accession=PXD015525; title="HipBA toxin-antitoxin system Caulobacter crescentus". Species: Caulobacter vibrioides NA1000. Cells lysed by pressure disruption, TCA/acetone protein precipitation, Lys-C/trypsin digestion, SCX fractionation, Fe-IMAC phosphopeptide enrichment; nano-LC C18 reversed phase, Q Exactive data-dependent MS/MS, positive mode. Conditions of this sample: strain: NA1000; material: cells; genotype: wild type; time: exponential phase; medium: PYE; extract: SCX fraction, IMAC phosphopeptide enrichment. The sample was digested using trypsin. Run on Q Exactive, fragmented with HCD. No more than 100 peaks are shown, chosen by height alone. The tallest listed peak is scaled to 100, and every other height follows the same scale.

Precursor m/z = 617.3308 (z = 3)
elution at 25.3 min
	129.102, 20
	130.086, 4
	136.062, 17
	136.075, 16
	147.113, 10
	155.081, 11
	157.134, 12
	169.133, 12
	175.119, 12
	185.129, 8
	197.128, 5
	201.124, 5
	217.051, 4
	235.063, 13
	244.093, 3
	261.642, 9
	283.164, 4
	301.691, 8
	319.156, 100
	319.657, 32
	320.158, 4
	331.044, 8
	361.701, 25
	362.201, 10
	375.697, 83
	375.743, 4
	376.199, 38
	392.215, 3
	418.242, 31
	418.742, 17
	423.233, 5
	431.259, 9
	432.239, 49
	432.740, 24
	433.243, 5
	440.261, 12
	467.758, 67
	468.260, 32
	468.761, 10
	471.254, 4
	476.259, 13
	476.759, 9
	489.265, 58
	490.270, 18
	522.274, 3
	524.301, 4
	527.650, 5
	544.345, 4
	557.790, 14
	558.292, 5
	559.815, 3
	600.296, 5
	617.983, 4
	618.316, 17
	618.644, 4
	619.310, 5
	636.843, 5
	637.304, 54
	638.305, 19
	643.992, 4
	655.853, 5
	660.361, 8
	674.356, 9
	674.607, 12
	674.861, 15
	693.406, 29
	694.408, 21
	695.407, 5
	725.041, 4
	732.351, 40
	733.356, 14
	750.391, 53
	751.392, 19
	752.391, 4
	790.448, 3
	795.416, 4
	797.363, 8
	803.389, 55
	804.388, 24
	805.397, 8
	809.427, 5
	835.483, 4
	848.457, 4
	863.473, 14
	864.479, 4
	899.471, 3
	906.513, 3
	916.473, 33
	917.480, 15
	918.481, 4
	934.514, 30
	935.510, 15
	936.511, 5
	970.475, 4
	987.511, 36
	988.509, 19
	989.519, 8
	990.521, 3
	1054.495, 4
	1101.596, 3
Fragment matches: 147.11 -> y1 +K, 392.22 -> y4 +SSA, 489.27 -> y5 +P, 732.35 -> y7 +NE, 803.39 -> y8 +A, 916.47 -> y9 +L, 987.51 -> y10 +A, 522.27 -> b4, 261.64 -> b4++, 637.30 -> b5 +D, 319.16 -> b5++, 750.39 -> b6 +L, 375.70 -> b6++, 863.47 -> b7 +I, 432.24 -> b7++, 934.51 -> b8 +A, 467.76 -> b8++, 524.30 -> b9++ +L, 559.82 -> b10++ +A, 129.10 -> y1-H2O, 130.09 -> y1-NH3, 201.12 -> y2-NH3, 471.25 -> y5-H2O, 600.30 -> y6-H2O, 970.48 -> y10-NH3, 655.85 -> y13-H2O++, 423.23 -> b7-H2O++, 1101.60 -> b10-NH3, 835.48 -> a7, 906.51 -> a8, 157.13 -> int IA-CO, 185.13 -> int IA, 244.09 -> int NE, 319.66 -> b5++ 13C, 320.16 -> b5++ 13C2, 376.20 -> b6++ 13C, 432.74 -> b7++ 13C, 433.24 -> b7++ 13C2, 468.26 -> b8++ 13C, 468.76 -> b8++ 13C2, 490.27 -> y5 13C, 638.31 -> b5 13C, 733.36 -> y7 13C, 751.39 -> b6 13C, 752.39 -> b6 13C2, 804.39 -> y8 13C, 805.40 -> y8 13C2, 864.48 -> b7 13C, 917.48 -> y9 13C, 918.48 -> y9 13C2, 935.51 -> b8 13C, 936.51 -> b8 13C2, 988.51 -> y10 13C, 989.52 -> y10 13C2, 990.52 -> y10 13C3
Peptide: [+27.9949]-SRIHDLIALANEPSSAK - 50%; alternatively S[+27.9949]RIHDLIALANEPSSAK - 10%; alternatively none of these - 40%
Too few site-determining ions to place the modification firmly.